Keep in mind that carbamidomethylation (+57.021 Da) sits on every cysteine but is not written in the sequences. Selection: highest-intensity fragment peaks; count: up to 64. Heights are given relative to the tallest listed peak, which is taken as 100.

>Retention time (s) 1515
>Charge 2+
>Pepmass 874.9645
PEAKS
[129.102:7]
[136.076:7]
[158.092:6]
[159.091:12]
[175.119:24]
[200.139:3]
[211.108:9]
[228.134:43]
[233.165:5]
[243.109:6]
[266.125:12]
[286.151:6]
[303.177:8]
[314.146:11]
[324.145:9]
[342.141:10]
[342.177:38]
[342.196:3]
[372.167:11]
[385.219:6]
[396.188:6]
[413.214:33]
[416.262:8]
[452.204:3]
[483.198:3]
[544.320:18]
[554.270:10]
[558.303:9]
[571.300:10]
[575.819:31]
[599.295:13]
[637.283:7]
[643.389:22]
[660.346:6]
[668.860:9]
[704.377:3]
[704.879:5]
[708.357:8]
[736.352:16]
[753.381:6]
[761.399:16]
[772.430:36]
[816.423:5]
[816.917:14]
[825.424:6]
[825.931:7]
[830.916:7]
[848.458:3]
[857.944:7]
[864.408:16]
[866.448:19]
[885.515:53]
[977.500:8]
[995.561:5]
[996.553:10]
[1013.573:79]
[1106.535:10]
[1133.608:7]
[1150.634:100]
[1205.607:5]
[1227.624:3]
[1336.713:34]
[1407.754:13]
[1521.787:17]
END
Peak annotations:
- y1 +R, 175.119
- y2 +Q, 303.177
- y3 +L, 416.262
- y4 +Q, 544.320
- y5 +V, 643.389
- y6 +E, 772.430
- y7 +I, 885.515
- y8 +Q, 1013.573
- y9 +H, 1150.634
- y9^2, 575.819
- y10 +W, 1336.713
- y10^2, 668.860
- y11 +A, 1407.754
- y11^2, 704.377
- y12 +N, 1521.787
- y12^2, 761.399
- y13^2 +Q, 825.424
- b2 +VQ, 228.134
- b3 +N, 342.177
- b4 +A, 413.214
- b5 +W, 599.295
- b6 +H, 736.352
- b7 +Q, 864.408
- b8 +I, 977.500
- b9 +E, 1106.535
- b10 +V, 1205.607
- y1-NH3, 158.092
- y2-NH3, 286.151
- y8-H2O, 995.561
- y8-NH3, 996.553
- y9-NH3, 1133.608
- y10-NH3^2, 660.346
- y13-H2O^2, 816.423
- y13-NH3^2, 816.917
- b2-NH3, 211.108
- b4-NH3, 396.188
- a2, 200.139
- a4, 385.219
- a5, 571.300
- a6, 708.357
- p-NH3^2, 866.448
- int QN, 243.109
- int HQ, 266.125
- int QNA, 314.146
- int WH, 324.145
- int NAW, 372.167
- int WHQ, 452.204
- imm W, 159.091
- y13^2 isotope, 825.931
Rank 1: VQNAWHQIEVQLQR
Estimated confidence: 0.99
Modifications: none
Formula: C77H121N25O22
Bonds covered: 13 of 13
Organism: Coprothermobacter proteolyticus
Measured neutral mass: 1747.914 Da

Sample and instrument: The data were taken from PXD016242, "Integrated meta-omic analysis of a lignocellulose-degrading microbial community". The sample: organism: SEM1b microbial consortium (Ruminiclostridium thermocellum, Coprothermobacter proteolyticus, Methanothermobacter thermautotrophicus and others); material: cells from culture; medium: spruce cellulose medium; time: 13 h. For digestion, trypsin was used. Measured on Q Exactive (HCD).